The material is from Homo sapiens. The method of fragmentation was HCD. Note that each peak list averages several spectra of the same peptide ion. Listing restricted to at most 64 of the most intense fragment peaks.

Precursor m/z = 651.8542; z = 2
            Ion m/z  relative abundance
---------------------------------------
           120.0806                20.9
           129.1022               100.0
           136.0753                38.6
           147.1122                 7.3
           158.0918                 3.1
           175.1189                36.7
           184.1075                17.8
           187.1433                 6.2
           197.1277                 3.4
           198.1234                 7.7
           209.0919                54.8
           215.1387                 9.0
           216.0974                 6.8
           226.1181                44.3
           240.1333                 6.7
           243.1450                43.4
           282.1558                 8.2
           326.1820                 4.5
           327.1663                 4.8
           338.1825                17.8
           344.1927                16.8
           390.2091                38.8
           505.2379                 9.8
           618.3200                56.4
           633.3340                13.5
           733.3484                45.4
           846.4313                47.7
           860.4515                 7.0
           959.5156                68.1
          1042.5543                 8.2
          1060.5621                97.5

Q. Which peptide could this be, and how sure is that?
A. NKTLLDIDNTR (0.99)

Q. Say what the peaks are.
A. {"158.0918": "y1-NH3", "175.1189": "y1", "187.1433": "int. TL-CO", "197.1277": "int. TL-H2O", "215.1387": "int. TL", "216.0974": "int. NT", "226.1181": "b2-NH3", "243.1450": "b2", "326.1820": "b3-H2O", "327.1663": "b3-NH3", "344.1927": "b3", "390.2091": "y3", "505.2379": "y4", "618.3200": "y5", "733.3484": "y6", "846.4313": "y7", "959.5156": "y8", "1042.5543": "y9-H2O", "1060.5621": "y9"}

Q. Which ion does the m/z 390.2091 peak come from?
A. That's y3 at m/z 390.2091, in other words the last 3 residues (NTR), charge 1+.

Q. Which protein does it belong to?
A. Keratin, type I cytoskeletal 9 (KRT9, P35527), residues 223 to 233.

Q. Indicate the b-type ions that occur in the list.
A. b2 and b3.